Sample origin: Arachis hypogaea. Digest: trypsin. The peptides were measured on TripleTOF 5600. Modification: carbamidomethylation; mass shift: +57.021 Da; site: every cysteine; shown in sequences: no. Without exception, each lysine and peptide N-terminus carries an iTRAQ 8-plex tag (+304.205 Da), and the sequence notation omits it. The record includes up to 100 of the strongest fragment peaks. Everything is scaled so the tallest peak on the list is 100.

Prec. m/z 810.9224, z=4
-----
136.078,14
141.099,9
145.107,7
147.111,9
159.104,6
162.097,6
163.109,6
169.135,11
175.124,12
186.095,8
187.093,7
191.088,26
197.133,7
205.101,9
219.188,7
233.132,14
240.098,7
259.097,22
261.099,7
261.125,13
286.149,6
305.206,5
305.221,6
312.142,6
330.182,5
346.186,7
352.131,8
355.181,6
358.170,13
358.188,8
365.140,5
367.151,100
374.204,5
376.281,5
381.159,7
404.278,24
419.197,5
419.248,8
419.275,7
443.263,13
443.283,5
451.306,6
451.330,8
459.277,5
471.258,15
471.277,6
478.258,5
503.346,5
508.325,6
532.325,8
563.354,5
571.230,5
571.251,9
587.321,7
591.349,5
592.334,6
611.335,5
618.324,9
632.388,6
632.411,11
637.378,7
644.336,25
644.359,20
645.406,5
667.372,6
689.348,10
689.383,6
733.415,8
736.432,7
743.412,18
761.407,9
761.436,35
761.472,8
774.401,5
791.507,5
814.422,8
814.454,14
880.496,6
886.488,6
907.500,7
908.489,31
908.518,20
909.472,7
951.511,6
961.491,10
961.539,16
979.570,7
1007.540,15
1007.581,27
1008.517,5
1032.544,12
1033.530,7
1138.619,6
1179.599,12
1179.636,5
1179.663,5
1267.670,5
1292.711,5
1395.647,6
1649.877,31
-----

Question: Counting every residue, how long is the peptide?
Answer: The peptide is 26 residues long.

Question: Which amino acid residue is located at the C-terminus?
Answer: Arginine, i.e. R.

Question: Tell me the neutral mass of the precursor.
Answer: 3239.660 Da, found by subtracting 1.00728 from the m/z and multiplying the difference by 4.

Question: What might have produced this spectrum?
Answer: VVEEFVMEQPVPPYLFAFAVGQLGNR
Estimated confidence: 0.99

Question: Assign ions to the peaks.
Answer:
m/z 136.078: Y immonium
m/z 346.186: y3
m/z 374.204: int. PYL
m/z 376.281: a1
m/z 404.278: b1
m/z 471.258: int. PPYL
m/z 503.346: b2
m/z 587.321: y5
m/z 618.324: int. PPYLF
m/z 632.388: b3
m/z 644.336: y6
m/z 743.412: y7
m/z 761.436: b4
m/z 814.454: y8
m/z 908.489: b5
m/z 961.539: y9
m/z 979.570: a6
m/z 1007.581: b6
m/z 1032.544: y10
m/z 1138.619: b7
m/z 1179.636: y11
m/z 1267.670: b8
m/z 1292.711: y12
m/z 1649.877: y15

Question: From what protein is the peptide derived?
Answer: Leucine aminopeptidase (Ahy_B09g099503, A0A444XUU8), residues 193 to 218; the same sequence is also encoded elsewhere (other genes: 1).

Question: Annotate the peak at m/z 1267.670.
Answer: For m/z 1267.670, the assignment is b8: the first 8 residues (VVEEFVME), charge 1+.

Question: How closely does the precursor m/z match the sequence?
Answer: Theory gives m/z 810.9322; the error is then -12.1 ppm.

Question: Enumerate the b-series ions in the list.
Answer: b1, b2, b3, b4, b5, b6, b7 and b8.